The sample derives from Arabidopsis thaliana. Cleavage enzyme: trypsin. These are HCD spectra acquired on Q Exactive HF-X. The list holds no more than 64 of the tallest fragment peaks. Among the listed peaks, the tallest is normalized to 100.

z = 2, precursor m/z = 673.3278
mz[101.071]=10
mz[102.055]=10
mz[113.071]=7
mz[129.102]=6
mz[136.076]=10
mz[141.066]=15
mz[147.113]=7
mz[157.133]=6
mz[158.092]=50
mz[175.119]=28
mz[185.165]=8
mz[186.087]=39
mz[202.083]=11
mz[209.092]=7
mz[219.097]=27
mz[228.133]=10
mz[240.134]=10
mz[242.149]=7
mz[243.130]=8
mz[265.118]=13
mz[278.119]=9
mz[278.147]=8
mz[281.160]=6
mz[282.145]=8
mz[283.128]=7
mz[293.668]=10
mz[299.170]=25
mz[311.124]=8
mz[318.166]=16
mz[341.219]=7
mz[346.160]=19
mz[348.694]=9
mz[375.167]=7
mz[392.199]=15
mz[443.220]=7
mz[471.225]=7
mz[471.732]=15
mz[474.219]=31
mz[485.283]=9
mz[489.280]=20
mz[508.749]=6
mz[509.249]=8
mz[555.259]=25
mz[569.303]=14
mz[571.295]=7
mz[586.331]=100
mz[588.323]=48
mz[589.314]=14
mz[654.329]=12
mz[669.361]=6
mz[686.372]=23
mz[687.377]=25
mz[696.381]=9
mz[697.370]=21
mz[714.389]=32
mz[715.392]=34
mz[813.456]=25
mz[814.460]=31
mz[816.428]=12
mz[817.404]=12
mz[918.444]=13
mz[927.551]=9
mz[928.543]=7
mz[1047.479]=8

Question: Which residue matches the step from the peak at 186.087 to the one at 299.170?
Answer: The spacing of 113.083 matches leucine or isoleucine (L/I), whose residue mass is 113.084.

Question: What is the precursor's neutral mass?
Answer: The m/z less the proton mass (1.00728), all multiplied by 2, is 1344.641 Da.

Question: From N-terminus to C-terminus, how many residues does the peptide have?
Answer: 11 amino acid residues.

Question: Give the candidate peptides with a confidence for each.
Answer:
- NALETYVYNMK (99%)

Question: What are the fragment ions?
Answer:
  158.092 a2
  186.087 b2
  555.259 y4
  299.170 b3
  392.199 y3
  918.444 y7
  654.329 y5
  136.076 immonium Y
  102.055 immonium E
  1047.479 y8
  282.145 b3-NH3
  375.167 y3-NH3
  147.113 y1
  129.102 y1-H2O
  281.160 b3-H2O

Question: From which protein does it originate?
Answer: Heat shock 70 kDa protein BIP1 (BIP1, Q9LKR3), residues 571 to 581 (shared; other genes: 4).